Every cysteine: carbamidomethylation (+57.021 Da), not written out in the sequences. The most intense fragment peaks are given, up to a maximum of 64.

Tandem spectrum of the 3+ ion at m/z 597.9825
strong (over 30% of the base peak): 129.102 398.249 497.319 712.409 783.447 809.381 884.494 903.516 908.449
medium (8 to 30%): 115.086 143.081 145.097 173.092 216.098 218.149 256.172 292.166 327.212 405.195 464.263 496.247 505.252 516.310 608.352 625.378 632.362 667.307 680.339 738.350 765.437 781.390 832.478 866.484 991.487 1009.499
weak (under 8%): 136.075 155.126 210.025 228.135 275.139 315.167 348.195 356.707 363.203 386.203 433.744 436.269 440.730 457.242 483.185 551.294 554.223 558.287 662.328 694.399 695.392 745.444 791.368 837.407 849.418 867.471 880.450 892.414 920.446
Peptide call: AALAHSEEVTASQVAATK(+8) (prob. 0.99)
Precursor mass error: +0.2 ppm
Bond coverage: 13 of 17
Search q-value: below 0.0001
Source protein: Plectin (PLEC, Q15149)
Precursor neutral mass: 1790.926 Da
Order not fixed by the main ion series: L3-H5, A16-T17
What each peak is:
ion	m/z
b(8)	809.381
y(7)	712.409
y(8)	783.447
b(9)	908.449
y(9)	884.494
y(5)	497.319
y(4)	398.249
b(10)-18	991.487
y(6)	625.378
y(3)	327.212
b(10)-18^2	496.247
b(7)	680.339
internal TA-28	145.097
b(5)	464.263
y(6)-17	608.352
internal TA	173.092
b(10)^2	505.252
internal SQ	216.098
y(8)-18	765.437
y(9)-18	866.484
b(10)	1009.499
b(2)	143.081
b(8)^2	405.195
a(8)	781.390
a(2)	115.086
internal SQV	315.167
internal QV	228.135
y(1)	155.126
a(9)	880.450
b(6)	551.294
internal ASQV	386.203
y(9)-17	867.471
internal HSEE	483.185
b(7)-18	662.328
y(7)-18	694.399
a(5)	436.269
y(7)^2	356.707
y(9)-18^2	433.744
b(8)-18	791.368
y(7)-17^2	348.195

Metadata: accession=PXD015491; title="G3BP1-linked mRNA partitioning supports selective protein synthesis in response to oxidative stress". organism=Homo sapiens. Experimental condition: strain: PC-3; material: cells; extract: streptavidin pull-down of APEX-biotinylated proteins; silac mix: light empty-vector APEX control and heavy APEX-G3BP1. Proteolytic enzyme: trypsin. The spectra come from Orbitrap Fusion Lumos, and fragmentation was by HCD.